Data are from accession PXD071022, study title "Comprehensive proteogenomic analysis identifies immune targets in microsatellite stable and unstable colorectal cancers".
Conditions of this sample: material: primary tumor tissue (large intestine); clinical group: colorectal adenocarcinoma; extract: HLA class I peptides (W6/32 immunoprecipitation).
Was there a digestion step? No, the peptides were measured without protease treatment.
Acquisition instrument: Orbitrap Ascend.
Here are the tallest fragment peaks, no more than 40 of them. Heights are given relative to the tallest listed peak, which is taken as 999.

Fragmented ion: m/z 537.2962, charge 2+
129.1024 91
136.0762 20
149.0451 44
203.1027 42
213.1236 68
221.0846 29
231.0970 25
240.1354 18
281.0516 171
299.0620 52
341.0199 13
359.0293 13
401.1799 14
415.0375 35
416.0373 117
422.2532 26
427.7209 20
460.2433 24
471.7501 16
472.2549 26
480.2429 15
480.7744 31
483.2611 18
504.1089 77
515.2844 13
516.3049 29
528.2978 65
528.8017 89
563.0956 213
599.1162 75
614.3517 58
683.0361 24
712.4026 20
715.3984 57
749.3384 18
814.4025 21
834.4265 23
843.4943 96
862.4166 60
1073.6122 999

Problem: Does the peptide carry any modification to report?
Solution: Negative.

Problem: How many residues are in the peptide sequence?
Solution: The peptide has 9 residues.

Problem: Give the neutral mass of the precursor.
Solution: The value is 1072.578 Da, the product of (m/z − 1.00728) and 2.

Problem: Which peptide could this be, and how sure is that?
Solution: TEKTPQEKL
Confidence: 0.99
Not ruled out: none found

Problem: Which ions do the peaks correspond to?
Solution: y7 843.4943; precursor-H2O^2 528.2978; y5 614.3517; y6 715.3984; a2 203.1027; y7^2 422.2532; b2 231.0970; b4 460.2433; b7 814.4025; b8^2 471.7501

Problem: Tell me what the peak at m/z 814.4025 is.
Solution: m/z 814.4025 is labelled b7, which refers to the first 7 residues (TEKTPQE), charge 1+.

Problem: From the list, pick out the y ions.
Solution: y5, y6 and y7.

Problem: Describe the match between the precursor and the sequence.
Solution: That is an error of +1.3 ppm, since the calculated m/z is 537.2955.